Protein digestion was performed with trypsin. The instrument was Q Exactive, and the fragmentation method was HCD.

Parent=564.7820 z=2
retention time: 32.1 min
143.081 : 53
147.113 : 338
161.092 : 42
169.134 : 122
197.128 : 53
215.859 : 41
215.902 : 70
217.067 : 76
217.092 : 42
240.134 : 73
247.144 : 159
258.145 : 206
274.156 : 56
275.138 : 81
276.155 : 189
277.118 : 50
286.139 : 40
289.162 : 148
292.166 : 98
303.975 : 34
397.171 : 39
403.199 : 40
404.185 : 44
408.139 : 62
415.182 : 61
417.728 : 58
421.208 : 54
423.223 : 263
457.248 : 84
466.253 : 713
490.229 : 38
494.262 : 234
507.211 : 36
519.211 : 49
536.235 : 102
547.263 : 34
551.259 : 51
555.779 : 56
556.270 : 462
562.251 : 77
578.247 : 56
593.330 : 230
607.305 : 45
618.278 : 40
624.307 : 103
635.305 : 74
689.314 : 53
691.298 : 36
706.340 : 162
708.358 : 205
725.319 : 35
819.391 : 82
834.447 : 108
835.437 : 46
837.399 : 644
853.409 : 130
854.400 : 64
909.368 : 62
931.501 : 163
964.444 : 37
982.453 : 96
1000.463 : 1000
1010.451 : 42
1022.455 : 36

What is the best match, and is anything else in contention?
KYEDVAFEK
Assignment confidence: 99%

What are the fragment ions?
- y8, 1000.463
- y7, 837.399
- prec-NH3²⁺, 556.270
- y1, 147.113
- y3, 423.223
- y4, 494.262
- y5, 593.330
- y2-H2O, 258.145
- y6, 708.358
- y2, 276.155
- b6, 706.340
- b7, 853.409
- b4, 536.235
- b2, 292.166
- b8, 982.453
- y7-H2O, 819.391
- b2-NH3, 275.138
- b5, 635.305
- int(YED), 408.139
- int(EDVA), 415.182
- b2-H2O, 274.156
- prec-H2O²⁺, 555.779
- b3, 421.208
- b6-NH3, 689.314
- int(FE), 277.118
- b4-NH3, 519.211
- a5, 607.305
- b3-NH3, 404.185
- b3-H2O, 403.199
- int(DVA), 286.139
- b5-NH3, 618.278
- b8-H2O, 964.444
- int(YEDV), 507.211

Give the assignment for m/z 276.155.
The ion at m/z 276.155 is y2, corresponding to the last 2 residues (EK), charge 1+.

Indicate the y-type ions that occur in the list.
y1, y2, y3, y4, y5, y6, y7 and y8.